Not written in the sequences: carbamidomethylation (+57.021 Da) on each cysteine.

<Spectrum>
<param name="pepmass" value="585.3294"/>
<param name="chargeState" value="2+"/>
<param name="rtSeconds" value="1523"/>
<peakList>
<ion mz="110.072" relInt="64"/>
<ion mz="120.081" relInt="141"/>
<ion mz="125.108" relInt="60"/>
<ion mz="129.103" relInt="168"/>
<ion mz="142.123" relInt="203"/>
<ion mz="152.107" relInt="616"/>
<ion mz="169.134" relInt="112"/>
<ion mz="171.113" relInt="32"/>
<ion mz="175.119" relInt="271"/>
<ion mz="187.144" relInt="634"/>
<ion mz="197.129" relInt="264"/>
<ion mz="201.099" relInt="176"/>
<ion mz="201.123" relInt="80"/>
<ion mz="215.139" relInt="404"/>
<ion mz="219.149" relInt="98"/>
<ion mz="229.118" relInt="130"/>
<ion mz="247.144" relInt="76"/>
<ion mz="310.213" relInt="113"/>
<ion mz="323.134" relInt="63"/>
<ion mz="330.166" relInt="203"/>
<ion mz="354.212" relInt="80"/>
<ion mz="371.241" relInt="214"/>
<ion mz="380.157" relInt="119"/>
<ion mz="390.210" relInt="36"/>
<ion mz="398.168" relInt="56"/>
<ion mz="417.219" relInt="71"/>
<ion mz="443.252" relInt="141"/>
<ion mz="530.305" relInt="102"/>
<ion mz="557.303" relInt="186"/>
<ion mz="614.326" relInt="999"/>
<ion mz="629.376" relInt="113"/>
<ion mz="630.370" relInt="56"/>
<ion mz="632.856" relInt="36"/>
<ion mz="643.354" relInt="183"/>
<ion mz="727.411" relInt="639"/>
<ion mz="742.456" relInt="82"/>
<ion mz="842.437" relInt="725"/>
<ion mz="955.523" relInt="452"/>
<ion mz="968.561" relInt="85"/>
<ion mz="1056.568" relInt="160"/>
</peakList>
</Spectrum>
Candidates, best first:
  LTLDLGGEK[Crotonyl]R (99%)
Mods: crotonylation on K9
Formula: C51H88N14O17
Precursor error: -0.8 ppm
Share of listed intensity explained: 68%
Species: Escherichia coli
Observed mass: 1168.644 Da
Fragment ions: y5 at 614.326 | y7 at 842.437 | y6 at 727.411 | a2 at 187.144 | y8 at 955.523 | b2 at 215.139 | y1 at 175.119 | b2-H2O at 197.129 | y2 at 371.241 | int(TLD) at 330.166 | y4 at 557.303 | y9 at 1056.568 | b4 at 443.252 | int(LD) at 229.118 | b3-H2O at 310.213 | y2-NH3 at 354.212 | int(LD-CO) at 201.123 | int(LG) at 171.113

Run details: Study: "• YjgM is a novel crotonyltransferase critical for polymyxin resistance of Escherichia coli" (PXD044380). The sample comes from Escherichia coli. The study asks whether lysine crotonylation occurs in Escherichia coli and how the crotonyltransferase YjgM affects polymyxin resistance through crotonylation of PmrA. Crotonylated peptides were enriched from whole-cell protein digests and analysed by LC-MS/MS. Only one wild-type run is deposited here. The sample: material: whole-cell protein; genotype: wild type; extract: crotonyl-lysine peptide enrichment. Peptides were generated by digestion with trypsin. The peptide ions were fragmented by HCD; the mass spectrometer was Q Exactive.